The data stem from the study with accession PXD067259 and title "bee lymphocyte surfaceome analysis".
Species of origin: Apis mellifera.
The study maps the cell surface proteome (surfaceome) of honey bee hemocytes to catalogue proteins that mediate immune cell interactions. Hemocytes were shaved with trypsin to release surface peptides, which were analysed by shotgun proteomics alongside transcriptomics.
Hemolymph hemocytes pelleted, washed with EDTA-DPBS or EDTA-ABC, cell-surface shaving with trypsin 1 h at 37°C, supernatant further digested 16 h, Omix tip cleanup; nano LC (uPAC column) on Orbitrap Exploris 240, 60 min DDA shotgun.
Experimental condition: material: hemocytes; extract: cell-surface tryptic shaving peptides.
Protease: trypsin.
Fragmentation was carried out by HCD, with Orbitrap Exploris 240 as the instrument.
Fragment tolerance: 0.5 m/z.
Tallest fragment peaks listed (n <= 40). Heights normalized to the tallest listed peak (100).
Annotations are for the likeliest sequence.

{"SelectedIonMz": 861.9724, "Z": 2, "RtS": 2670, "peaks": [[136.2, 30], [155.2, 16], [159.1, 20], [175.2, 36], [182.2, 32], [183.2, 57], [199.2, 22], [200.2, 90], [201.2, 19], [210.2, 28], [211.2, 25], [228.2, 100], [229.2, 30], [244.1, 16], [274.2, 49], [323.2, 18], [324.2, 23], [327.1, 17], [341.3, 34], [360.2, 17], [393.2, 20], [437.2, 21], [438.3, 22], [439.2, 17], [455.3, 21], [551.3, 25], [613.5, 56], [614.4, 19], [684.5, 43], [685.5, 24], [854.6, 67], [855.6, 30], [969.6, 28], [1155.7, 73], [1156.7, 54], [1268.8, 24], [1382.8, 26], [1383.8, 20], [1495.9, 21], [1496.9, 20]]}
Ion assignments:
175.2 y1
274.2 y2
613.5 y5
684.5 y6
854.6 y8
969.6 y9
1155.7 y11
1268.8 y12
1382.8 y13
1495.9 y14
228.2 b2
341.3 b3
455.3 b4
210.2 b2-H2O
323.2 b3-H2O
324.2 b3-NH3
437.2 b4-H2O
438.3 b4-NH3
551.3 b5-NH3
200.2 a2
614.4 y5 isotope
685.5 y6 isotope
855.6 y8 isotope
1156.7 y11 isotope
1383.8 y13 isotope
1496.9 y14 isotope
Proposed sequence: QVLNLGEDGIAPLEVR
Estimated probability: 99%
Next best: none found
Modifications: none | Molecular formula: C75H127N21O25 | Calculated monoisotopic mass: 1721.9312 Da | Mass error: -0.6 ppm | Bond coverage: 10 of 15 | Source protein: Selenium-binding protein 1-like (LOC551434, A0A7M6UQ09) | Protein positions: 233-248 | Precursor neutral mass: 1721.930 Da